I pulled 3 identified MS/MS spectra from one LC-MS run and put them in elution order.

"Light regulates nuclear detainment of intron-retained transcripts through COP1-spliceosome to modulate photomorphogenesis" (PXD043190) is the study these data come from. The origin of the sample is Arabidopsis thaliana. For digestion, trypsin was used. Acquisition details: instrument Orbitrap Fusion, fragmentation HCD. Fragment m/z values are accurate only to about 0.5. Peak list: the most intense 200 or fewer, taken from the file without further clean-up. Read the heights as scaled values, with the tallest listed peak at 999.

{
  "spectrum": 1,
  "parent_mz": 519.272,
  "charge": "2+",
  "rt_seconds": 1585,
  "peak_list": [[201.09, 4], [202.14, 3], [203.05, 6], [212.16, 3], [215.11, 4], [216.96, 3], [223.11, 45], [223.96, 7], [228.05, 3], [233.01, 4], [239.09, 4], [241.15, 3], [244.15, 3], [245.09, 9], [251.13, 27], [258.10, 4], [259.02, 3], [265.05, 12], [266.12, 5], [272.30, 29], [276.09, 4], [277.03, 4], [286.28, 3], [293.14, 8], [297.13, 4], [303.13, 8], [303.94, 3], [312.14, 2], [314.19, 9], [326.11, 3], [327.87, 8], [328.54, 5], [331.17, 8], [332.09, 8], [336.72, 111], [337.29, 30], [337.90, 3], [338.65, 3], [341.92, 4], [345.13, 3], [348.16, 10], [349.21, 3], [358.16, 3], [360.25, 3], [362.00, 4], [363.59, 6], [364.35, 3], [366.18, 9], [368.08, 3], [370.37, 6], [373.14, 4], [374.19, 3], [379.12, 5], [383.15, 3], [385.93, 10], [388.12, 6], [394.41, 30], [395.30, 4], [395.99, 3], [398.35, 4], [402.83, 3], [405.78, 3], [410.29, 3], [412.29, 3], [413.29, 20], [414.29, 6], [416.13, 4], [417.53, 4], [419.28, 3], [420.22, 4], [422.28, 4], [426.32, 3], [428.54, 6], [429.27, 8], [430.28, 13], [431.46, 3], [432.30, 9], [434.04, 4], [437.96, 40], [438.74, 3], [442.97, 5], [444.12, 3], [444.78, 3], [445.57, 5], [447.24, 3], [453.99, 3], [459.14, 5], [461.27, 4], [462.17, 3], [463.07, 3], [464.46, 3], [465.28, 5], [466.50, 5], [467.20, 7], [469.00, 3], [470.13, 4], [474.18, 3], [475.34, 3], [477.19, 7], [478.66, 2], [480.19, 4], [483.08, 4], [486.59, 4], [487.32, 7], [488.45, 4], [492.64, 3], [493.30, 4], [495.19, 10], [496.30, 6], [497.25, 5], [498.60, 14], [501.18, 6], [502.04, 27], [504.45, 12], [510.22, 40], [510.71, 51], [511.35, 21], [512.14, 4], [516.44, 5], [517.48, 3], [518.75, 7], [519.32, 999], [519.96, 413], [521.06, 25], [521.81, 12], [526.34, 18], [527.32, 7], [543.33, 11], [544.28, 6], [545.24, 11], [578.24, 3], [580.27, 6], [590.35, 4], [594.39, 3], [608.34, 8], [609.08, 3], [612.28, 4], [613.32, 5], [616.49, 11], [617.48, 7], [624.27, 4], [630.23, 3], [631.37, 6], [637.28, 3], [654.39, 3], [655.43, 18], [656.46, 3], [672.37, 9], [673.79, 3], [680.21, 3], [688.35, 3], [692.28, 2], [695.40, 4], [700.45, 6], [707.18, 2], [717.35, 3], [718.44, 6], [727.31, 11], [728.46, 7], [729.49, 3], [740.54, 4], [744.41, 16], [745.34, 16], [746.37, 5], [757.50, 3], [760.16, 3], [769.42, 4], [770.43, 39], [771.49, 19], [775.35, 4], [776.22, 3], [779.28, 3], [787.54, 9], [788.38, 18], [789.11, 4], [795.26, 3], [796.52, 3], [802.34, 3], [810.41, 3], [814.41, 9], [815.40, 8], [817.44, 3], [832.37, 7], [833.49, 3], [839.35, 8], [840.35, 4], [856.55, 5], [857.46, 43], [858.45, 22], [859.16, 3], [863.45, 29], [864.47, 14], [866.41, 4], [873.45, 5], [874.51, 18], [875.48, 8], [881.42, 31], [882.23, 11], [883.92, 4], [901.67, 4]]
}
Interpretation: YSDEIVRR
How sure: 99%
Modified residues: none
Assigned peaks:
223.11 → a2
251.13 → b2
272.30 → y4++
336.72 → y5++
348.16 → b3-H2O
366.18 → b3
394.41 → y6++
413.29 → y3-NH3
414.29 → y3-NH3 isotope
430.28 → y3
431.46 → y3 isotope
437.96 → y7++
495.19 → b4
510.71 → parent-H2O++
526.34 → y4-NH3
527.32 → y4-NH3 isotope
543.33 → y4
655.43 → y5-NH3
656.46 → y5-NH3 isotope
863.45 → b7
864.47 → b7 isotope
874.51 → y7
875.48 → y7 isotope

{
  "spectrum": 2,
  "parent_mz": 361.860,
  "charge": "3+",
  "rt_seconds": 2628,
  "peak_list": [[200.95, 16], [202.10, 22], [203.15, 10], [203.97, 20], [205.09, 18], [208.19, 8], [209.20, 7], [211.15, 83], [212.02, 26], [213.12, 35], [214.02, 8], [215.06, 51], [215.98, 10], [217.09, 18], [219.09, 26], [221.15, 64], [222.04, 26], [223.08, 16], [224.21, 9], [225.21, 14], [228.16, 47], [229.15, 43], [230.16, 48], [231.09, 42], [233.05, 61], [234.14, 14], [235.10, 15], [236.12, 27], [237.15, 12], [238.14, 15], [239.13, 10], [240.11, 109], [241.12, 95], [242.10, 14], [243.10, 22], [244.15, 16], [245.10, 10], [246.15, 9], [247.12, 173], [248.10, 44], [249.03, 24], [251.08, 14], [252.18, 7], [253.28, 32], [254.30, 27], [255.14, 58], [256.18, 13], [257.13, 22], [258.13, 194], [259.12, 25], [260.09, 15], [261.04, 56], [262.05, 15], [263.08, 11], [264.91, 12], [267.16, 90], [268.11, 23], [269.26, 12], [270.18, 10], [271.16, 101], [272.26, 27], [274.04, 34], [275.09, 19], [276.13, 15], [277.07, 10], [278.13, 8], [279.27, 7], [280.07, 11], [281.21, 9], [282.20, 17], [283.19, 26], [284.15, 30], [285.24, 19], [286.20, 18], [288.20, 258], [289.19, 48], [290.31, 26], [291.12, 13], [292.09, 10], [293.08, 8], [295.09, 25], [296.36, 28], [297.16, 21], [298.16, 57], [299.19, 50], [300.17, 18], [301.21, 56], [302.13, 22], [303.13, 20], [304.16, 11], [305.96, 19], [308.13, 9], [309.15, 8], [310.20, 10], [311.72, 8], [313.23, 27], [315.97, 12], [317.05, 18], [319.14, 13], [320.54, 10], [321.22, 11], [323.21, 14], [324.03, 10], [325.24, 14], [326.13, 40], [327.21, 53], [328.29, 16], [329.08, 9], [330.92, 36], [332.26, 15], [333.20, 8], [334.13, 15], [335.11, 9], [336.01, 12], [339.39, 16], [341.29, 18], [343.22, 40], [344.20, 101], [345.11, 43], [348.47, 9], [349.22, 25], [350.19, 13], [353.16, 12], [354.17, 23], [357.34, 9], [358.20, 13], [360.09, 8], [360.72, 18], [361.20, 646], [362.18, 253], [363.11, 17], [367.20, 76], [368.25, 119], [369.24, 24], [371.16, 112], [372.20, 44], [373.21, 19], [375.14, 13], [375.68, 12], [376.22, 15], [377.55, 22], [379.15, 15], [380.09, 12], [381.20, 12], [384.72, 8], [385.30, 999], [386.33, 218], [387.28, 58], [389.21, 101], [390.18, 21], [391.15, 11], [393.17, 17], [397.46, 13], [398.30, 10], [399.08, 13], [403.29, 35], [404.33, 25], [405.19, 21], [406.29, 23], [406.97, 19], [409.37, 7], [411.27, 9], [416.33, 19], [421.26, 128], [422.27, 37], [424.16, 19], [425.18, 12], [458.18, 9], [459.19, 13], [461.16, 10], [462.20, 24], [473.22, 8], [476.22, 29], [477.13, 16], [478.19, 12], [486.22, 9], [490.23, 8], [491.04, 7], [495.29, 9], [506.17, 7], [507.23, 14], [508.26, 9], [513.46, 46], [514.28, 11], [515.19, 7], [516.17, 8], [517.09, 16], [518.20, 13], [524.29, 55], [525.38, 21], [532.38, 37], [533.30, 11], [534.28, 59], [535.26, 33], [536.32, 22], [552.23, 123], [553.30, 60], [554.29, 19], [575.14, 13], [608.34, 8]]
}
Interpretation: KEMYFPIR
How sure: 95%
Modified residues: none
Assigned peaks:
240.11 → b2-H2O
258.13 → b2
267.16 → y4++
271.16 → y2-NH3
288.20 → y2
368.25 → y3-NH3
369.24 → y3-NH3 isotope
371.16 → b3-H2O
385.30 → y3
386.33 → y3 isotope
389.21 → b3
390.18 → b3 isotope
552.23 → b4
553.30 → b4 isotope

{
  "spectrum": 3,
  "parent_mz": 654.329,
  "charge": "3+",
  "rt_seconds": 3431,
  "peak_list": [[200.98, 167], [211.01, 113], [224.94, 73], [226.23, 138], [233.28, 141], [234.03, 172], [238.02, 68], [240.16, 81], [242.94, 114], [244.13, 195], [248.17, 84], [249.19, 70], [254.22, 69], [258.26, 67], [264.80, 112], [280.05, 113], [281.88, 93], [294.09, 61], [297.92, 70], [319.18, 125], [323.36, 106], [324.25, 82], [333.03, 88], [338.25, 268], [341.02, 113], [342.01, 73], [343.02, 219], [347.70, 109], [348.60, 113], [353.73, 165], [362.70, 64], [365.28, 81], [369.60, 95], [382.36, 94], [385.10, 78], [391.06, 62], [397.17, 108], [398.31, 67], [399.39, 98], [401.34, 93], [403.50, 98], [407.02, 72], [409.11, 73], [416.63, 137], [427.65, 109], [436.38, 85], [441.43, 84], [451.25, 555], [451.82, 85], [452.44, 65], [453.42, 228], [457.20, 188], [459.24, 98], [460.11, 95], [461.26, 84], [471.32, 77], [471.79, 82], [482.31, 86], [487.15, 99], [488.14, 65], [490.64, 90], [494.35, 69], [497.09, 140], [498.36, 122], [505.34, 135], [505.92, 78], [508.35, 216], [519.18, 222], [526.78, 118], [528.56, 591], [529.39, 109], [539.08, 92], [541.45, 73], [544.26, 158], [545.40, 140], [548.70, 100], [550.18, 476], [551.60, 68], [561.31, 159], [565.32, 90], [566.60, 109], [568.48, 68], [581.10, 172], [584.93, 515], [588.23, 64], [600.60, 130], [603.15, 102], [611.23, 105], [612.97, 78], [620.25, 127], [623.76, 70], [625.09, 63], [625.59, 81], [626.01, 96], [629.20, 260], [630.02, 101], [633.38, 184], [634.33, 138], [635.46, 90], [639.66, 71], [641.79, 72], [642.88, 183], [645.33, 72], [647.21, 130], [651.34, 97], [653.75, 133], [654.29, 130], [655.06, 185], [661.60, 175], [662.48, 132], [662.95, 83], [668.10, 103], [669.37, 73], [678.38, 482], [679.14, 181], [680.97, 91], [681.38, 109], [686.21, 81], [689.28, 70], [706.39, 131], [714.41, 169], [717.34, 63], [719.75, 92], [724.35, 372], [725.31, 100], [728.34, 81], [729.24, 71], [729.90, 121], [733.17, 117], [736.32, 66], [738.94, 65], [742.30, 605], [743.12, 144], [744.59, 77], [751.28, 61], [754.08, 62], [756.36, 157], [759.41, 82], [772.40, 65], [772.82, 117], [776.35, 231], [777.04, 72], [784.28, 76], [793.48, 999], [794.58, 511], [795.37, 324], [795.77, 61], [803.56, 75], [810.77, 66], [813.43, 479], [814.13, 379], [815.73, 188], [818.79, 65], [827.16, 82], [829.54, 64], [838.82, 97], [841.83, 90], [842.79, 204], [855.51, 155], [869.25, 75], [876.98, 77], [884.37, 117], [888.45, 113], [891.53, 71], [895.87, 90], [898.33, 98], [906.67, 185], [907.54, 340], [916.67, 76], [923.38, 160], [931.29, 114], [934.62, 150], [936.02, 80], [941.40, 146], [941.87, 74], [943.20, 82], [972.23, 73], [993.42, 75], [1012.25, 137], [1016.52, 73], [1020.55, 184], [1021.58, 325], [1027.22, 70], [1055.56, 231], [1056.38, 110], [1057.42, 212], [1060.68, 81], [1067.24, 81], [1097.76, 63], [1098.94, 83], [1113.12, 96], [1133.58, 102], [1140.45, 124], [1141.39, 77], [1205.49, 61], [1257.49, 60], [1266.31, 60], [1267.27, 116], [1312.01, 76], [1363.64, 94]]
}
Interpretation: STDHSTLAQNLDQVIYR
How sure: 99%
Modified residues: none
Assigned peaks:
264.80 → b5++
338.25 → y2
451.25 → y3
471.32 → b9++
528.56 → b10++
550.18 → y4
584.93 → b11++
629.20 → b6
630.02 → b6 isotope
678.38 → y5
706.39 → b13++
724.35 → b7-H2O
725.31 → b7-H2O isotope
742.30 → b7
743.12 → b7 isotope
793.48 → y6
794.58 → y6 isotope
813.43 → b8
829.54 → y14++
906.67 → y7
941.40 → b9
1020.55 → y8
1055.56 → b10
1056.38 → b10 isotope